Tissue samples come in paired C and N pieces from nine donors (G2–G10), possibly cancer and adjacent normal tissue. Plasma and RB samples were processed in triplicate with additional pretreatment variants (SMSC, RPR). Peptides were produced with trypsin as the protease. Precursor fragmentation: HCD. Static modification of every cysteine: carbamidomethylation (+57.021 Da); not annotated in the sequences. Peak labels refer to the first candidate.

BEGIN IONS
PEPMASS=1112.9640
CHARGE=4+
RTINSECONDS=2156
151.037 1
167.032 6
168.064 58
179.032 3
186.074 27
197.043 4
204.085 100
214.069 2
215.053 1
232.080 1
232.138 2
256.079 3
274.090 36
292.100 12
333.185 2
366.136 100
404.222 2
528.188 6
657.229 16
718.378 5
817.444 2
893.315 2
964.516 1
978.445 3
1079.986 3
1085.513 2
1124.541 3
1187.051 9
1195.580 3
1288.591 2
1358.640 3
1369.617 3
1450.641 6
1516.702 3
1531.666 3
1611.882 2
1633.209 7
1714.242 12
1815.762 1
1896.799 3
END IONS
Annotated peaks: 232.138 [y2 +GR], 333.185 [y3 +T], 404.222 [y4 +A], 718.378 [y7 +SNL], 817.444 [y8 +V], 964.516 [y9 +F], 1124.541 [y10 +C], 1195.580 [y11 +A], 1358.640 [y12 +Y], 1516.702 [y14 +GT], 978.445 [y18 2+], 168.064 [oxonium HexNAc-2H2O], 186.074 [oxonium HexNAc-H2O], 204.085 [oxonium HexNAc], 274.090 [oxonium NeuAc-H2O], 292.100 [oxonium NeuAc], 366.136 [oxonium HexHexNAc], 528.188 [oxonium Hex2HexNAc], 657.229 [oxonium HexHexNAcNeuAc], 1085.513 [Y0 2+], 1187.051 [Y1 2+], 1288.591 [Y2 2+], 1369.617 [Y3 2+], 1450.641 [Y4 2+], 1531.666 [Y5 2+]
Likeliest peptide: ITPNNN(+2278.81)GTYACFVSNLATGR (0.90)
Chemical formula: C179H286N34O94S
Precursor mass error: -2.2 ppm
Share of listed intensity explained: 89%
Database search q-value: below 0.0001
Measured neutral mass: 4447.827 Da
Order not shown by the fragments: I1-T2, P3-N6, G7-T8, S14-L16, G19-R20